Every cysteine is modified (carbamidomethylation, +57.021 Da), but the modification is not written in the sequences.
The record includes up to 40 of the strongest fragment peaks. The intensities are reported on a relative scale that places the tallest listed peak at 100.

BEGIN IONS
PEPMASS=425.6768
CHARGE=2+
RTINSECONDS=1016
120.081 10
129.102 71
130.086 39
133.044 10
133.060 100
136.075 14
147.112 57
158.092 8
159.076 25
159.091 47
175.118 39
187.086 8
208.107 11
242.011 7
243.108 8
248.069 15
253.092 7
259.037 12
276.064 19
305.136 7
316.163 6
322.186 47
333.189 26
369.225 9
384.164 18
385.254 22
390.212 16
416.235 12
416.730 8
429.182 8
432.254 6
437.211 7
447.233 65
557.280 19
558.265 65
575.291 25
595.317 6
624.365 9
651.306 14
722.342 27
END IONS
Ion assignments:
147.11 → y1
333.19 → y2
390.21 → y3
447.23 → y4
575.29 → y5
276.06 → b2
129.10 → y1-H2O
130.09 → y1-NH3
316.16 → y2-NH3
558.27 → y5-NH3
248.07 → a2
243.11 → int. QGG
133.04 → Imm-C(cam)
159.09 → Imm-W
Ranked matches:
1. DCQGGWK [0.99]
Mods: only the fixed ones | Formula: C35H51N11O12S | Precursor error: -5.7 ppm | Bonds covered: 5 of 6 | Protein match: Scm polycomb group protein like 2 (Scml2, B1AVB3) | Protein positions: 294-300 | Species: Mus musculus | Observed mass: 849.339 Da | Residues whose order the peaks leave open: D1-C2

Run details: Sample: Mus musculus. Sample conditions: material: male germ cells; fraction: fraction 1. The digestion used trypsin. Spectra from Q Exactive HF, fragmentation method HCD.